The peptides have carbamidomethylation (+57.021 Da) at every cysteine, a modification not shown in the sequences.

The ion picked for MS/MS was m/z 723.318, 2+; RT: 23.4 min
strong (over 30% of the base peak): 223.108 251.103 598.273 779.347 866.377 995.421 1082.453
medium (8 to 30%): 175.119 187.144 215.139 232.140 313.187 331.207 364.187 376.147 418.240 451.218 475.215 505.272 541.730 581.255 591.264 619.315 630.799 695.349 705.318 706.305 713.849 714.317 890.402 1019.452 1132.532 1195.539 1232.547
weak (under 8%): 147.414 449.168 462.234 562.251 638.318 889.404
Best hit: SYLSESCNSSVGR
Estimated probability: 99%
Modified residues: only the fixed ones
Formula: C57H92N18O24S
Matched intensity: 70%
Backbone bonds with an ion: 11 of 12
Order not fixed by the main ion series: S1-Y2
Fragment assignments: 175.119 is y1 | 223.108 is a2 | 232.140 is y2 | 251.103 is b2 | 331.207 is y3 | 364.187 is b3 | 418.240 is y4 | 451.218 is b4 | 505.272 is y5 | 541.730 is y10(2+) | 562.251 is b5-H2O | 598.273 is y11(2+) | 619.315 is y6 | 714.317 is precursor-H2O(2+) | 779.347 is y7 | 866.377 is y8 | 995.421 is y9 | 1082.453 is y10 | 1195.539 is y11

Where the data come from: The sample: run type: standard. Fragmentation was done with HCD. No biological sample was used; the peptides were synthesised.